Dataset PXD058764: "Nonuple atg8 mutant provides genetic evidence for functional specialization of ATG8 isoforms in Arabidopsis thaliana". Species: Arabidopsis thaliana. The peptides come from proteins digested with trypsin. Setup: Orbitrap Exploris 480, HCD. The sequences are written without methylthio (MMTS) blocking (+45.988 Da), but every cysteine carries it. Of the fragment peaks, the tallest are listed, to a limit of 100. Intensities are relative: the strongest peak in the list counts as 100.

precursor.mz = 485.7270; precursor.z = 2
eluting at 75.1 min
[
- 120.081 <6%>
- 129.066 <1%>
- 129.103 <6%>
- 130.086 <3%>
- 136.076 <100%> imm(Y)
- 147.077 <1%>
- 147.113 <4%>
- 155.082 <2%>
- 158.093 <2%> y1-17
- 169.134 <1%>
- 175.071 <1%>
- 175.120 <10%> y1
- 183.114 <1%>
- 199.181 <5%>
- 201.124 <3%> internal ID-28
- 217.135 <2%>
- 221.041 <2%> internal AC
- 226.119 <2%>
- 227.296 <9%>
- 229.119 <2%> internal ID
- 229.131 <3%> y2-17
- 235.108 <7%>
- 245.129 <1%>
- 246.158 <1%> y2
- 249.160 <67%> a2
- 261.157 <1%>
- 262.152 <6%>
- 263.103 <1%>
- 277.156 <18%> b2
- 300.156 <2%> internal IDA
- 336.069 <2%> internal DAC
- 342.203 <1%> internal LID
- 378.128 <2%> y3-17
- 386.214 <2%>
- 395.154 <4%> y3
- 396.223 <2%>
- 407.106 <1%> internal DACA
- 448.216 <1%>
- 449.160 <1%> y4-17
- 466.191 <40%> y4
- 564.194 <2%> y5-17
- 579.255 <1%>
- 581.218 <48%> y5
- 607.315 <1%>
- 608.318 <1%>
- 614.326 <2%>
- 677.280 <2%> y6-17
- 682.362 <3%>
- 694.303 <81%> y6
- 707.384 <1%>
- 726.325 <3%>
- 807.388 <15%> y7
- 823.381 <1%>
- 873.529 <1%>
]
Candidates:
  YLIDACAR	confident
Explained intensity: 83%; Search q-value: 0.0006; Neutral mass: 969.439 Da